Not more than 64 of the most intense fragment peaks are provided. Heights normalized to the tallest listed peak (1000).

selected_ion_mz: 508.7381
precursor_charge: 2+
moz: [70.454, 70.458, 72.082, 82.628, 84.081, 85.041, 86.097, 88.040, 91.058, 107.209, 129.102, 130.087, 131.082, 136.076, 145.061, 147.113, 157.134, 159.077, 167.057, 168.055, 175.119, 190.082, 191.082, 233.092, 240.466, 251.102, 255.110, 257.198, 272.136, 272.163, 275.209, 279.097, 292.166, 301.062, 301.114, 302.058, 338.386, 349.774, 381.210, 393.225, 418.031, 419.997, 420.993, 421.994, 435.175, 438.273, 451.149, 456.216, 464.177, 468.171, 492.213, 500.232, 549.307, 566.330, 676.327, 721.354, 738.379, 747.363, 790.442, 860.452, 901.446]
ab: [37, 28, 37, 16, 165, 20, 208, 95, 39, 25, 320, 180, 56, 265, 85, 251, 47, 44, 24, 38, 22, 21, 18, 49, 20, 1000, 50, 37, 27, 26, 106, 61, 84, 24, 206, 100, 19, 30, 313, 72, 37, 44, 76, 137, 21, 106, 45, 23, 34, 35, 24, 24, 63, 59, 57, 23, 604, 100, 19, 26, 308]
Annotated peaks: K-NH3 immonium = 84.081 | a1 = 88.040 | y1-H2O = 129.102 | y1-NH3 = 130.087 | Y immonium = 136.076 | y1 = 147.113 | a2 = 251.102 | y2-H2O = 257.198 | y2 = 275.209 | b2 = 279.097 | int. YK = 292.166 | int. D[+57.0215]Q = 301.114 | y3 = 438.273 | b3 = 451.149 | int. YD[+57.0215]Q = 464.177 | p-NH3²⁺ = 500.232 | y4-NH3 = 549.307 | y4 = 566.330 | y5-NH3 = 721.354 | y5 = 738.379 | y6 = 901.446
Call: DYD[+57.0215]QYKK
Probability: 90%
Alternatives: none in contention
PTMs: carbamidomethylation on D3 | Formula: C45H65N11O16 | Error: +0.6 ppm | Cleavages seen: 6 of 6 | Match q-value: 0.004 | Source protein: Tetratricopeptide repeat-containing protein (SAMN05444388_105333, A0A1M5PDG3) | Position in protein: 280-286 | Taxon: Flavobacterium johnsoniae | Measured neutral mass: 1015.462 Da | Residues whose order the peaks leave open: none

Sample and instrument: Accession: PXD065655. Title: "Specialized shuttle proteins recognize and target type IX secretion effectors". Organism: Flavobacterium johnsoniae. The protein sample was treated with trypsin for digestion. The instrument was Q Exactive Plus. Where isotope peaks gave a fragment's charge, it was converted to its singly charged m/z.